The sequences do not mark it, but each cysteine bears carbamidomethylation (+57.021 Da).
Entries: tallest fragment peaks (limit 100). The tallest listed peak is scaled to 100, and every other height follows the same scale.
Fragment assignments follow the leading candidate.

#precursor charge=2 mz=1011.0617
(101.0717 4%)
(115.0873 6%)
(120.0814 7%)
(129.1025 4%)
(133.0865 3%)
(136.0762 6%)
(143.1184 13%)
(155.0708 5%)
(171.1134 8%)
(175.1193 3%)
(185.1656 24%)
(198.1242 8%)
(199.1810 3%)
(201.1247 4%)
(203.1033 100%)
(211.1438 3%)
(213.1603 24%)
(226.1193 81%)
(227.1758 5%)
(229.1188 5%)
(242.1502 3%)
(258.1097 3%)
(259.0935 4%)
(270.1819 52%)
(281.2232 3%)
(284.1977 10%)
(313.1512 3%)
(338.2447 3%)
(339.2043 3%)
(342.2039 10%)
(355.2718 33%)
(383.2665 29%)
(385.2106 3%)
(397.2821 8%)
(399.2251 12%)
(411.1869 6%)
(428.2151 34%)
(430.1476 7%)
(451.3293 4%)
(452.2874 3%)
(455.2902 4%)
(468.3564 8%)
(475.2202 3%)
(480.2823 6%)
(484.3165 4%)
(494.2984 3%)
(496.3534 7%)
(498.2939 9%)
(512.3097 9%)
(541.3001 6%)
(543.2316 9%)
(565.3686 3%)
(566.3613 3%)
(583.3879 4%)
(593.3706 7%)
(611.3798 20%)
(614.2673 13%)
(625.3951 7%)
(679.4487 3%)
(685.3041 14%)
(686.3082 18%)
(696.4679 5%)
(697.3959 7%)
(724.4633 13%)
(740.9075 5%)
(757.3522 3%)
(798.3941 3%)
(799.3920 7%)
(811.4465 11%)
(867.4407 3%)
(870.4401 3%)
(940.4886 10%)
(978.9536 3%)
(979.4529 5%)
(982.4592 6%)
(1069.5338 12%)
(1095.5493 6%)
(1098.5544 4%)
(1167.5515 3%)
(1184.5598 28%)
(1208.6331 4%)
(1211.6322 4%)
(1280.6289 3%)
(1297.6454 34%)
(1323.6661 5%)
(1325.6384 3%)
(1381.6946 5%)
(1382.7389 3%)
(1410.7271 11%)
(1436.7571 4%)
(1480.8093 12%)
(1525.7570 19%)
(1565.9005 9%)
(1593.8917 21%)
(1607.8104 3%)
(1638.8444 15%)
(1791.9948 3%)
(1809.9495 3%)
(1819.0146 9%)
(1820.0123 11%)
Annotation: 203.1033 is y2, 226.1193 is int. PQ, 270.1819 is b3, 428.2151 is y4, 1297.6454 is y11, 355.2718 is a4, 383.2665 is b4, 1184.5598 is y10, 185.1656 is a2, 213.1603 is b2, 1593.8917 is b14, 611.3798 is b6, 1525.7570 is y13, 1638.8444 is y14, 143.1184 is int. GI-28, 724.4633 is b7, 399.2251 is int. GILD, 1069.5338 is y9, 1480.8093 is b13, 811.4465 is y7, 1410.7271 is y12, 1820.0123 is b16+i, 342.2039 is int. ILD, 940.4886 is y8, 284.1977 is int. GIL, 1565.9005 is a14, 1819.0146 is b16, 171.1134 is int. GI, 198.1242 is int. PQ-28, 468.3564 is a5, 593.3706 is b6-18, 496.3534 is b5, 697.3959 is y6, 541.3001 is y5, 411.1869 is y4-17, 740.9075 is b13(2+), 227.1758 is int. IL, 229.1188 is int. LD, 696.4679 is a7, 101.0717 is imm Q, 455.2902 is int. ILDI, 201.1247 is int. LD-28, 583.3879 is a6, 259.0935 is int. EE, 1280.6289 is y11-17, 339.2043 is int. LPQ, 199.1810 is int. IL-28, 211.1438 is int. LP, 313.1512 is y3-18
Sequence: LVGILDILDEENRLPQPS, high
Molecular formula: C89H149N23O30
Bond coverage: 14 of 17
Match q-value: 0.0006
Protein match: Unconventional myosin-VI (MYO6, Q9UM54)
Protein's organism: Homo sapiens
Neutral mass: 2020.109 Da
Cleavage: one end was not made by the enzyme
Order taken from the database: L1-V2, P15-Q16, P17-S18

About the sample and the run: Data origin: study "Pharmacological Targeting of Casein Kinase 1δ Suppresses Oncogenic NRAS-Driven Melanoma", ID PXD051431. Sample organism: Homo sapiens. Sample conditions: strain: SK-MEL-103; material: cells; treatment: bait: FLAG-S-NRAS Q61R; extract: tandem affinity purification (anti-FLAG then S-protein). Digestion was done with trypsin. Acquired on Q Exactive with HCD.